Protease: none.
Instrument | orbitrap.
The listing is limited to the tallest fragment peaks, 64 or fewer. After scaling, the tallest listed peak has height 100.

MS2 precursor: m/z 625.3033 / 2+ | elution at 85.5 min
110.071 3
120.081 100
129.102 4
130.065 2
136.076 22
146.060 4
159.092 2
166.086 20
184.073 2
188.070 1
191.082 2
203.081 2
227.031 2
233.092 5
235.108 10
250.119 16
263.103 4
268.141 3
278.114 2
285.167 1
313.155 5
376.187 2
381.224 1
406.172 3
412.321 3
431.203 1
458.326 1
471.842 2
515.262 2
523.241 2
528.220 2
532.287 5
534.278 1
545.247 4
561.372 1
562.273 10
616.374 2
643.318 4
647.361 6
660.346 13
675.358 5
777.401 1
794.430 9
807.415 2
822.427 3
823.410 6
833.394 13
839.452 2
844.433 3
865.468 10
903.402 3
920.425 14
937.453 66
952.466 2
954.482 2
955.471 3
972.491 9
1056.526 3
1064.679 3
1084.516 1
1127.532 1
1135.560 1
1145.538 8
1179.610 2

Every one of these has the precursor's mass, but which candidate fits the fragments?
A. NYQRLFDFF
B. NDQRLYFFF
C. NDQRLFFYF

NYQRLFDFF, option A. Per candidate, the matched b and y ions number 12 for A, 5 for B and 3 for C.

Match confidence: near certain, 99%
Identified fragments:
| m/z | ion |
|---|---|
| 120.081 | immonium F |
| 136.076 | immonium Y |
| 166.086 | y1 |
| 235.108 | internal FD-CO |
| 250.119 | a2 |
| 263.103 | internal FD |
| 278.114 | b2 |
| 285.167 | internal QR |
| 313.155 | y2 |
| 376.187 | internal LFD |
| 406.172 | b3 |
| 532.287 | internal RLFD |
| 534.278 | a4 |
| 545.247 | b4-NH3 |
| 562.273 | b4 |
| 647.361 | a5 |
| 675.358 | b5 |
| 794.430 | a6 |
| 822.427 | b6 |
| 844.433 | y6 |
| 920.425 | b7-NH3 |
| 937.453 | b7 |
| 954.482 | y7-H2O |
| 955.471 | y7-NH3 |
| 972.491 | y7 |
| 1056.526 | a8 |
| 1084.516 | b8 |
| 1135.560 | y8 |